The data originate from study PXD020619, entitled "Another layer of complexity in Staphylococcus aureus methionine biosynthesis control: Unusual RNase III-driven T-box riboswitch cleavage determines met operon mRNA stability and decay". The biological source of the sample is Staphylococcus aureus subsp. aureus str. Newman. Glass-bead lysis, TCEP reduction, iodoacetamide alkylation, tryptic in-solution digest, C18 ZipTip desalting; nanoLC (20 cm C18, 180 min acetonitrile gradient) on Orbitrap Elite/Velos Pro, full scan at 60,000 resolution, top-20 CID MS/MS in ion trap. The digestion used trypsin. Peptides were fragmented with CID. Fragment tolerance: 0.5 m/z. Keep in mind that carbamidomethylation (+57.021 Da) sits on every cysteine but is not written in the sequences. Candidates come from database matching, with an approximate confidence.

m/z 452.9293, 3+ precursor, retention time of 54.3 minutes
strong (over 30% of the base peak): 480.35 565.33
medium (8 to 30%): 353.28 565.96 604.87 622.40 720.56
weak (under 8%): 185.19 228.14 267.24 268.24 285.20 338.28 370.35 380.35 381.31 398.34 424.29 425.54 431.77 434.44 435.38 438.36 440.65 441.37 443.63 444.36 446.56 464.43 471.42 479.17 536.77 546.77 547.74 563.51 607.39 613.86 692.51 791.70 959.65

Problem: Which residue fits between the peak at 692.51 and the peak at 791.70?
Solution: gap=99.19; residue=valine (V); residue mass=99.07

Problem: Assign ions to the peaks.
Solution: y_5 = 563.51, y_6 +E = 692.51, y_7 +V = 791.70, y_9 +PA = 959.65, y_9 2+ = 480.35, y_10 2+ +I = 536.77, y_11 2+ +G = 565.33, y_12 2+ +N = 622.40, b_2 +IN = 228.14, b_3 +G = 285.20, b_4 +I = 398.34, b_3-NH3 = 268.24, b_4-H2O = 380.35, b_4-NH3 = 381.31, b_9-H2O 2+ = 438.36, a_4 = 370.35

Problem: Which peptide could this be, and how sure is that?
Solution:
  INGIPAVEVHATK(+8.01), very high